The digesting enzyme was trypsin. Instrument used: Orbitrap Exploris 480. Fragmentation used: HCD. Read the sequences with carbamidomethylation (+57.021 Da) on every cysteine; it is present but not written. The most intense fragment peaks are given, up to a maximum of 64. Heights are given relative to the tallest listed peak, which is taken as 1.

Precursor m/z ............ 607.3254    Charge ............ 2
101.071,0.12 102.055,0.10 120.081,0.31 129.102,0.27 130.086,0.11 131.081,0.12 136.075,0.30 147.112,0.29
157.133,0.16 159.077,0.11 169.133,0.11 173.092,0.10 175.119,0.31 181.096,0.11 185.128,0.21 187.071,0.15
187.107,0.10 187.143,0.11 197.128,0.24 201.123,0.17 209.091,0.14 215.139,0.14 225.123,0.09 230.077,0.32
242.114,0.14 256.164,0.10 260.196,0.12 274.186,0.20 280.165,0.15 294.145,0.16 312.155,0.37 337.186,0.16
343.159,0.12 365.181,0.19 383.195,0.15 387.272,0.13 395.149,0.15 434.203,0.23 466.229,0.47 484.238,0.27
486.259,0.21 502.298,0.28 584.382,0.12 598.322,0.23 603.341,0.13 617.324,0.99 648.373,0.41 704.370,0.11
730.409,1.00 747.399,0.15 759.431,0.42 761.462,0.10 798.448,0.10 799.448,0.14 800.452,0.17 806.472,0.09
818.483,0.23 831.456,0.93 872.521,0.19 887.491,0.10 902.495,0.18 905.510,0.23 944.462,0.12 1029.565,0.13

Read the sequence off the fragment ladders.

The uncharged mass of the precursor at m/z 607.3254 (2+) is 1212.636 Da.

From the C-terminus, the y series, with water plus one proton (19.018) as its origin:
y1 175.119: +156.101 = R
y2 274.186: +99.067 = V
y3 387.272: +113.086 = L/I
y4 502.298: +115.026 = D
y5 617.324: +115.026 = D
y6 730.409: +113.085 = L/I
y7 831.456: +101.047 = T
y8 902.495: +71.039 = A
Last y ion to MH+: 311.15 = a gap, not read here

With a proton (1.007) as the starting point, the b ladder from the N-terminus reads:
b? 225.123: +224.116 = a gap, not read here
b? 312.155: +87.032 = S
b? 383.195: +71.040 = A
b? 484.238: +101.043 = T

Combined: (224.116 Da)SATLDDLVR. These steps give only the mass of each gap. Any L could be I.

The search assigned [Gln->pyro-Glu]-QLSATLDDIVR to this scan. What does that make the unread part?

224.116 = [Gln->pyro-Glu]-QL (calculated 224.116)
Whole peptide: calculated 1212.635 Da, measured 1212.636.

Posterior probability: 99%
Peaks accounted for:
ion	m/z
y1	175.119
y2	274.186
y3	387.272
y4	502.298
y5	617.324
y6	730.409
y7	831.456
y8	902.495
b2	225.123
b3	312.155
b4	383.195
b5	484.238
y9-H2O²⁺	486.259
b3-H2O	294.145
b4-H2O	365.181
b5-H2O	466.229
a2	197.128
precursor-H2O²⁺	598.322
internal SA-CO	131.081
internal SA	159.077
internal AT	173.092
internal TL-CO	187.143
internal LS	201.123
internal TL	215.139
Q immonium	101.071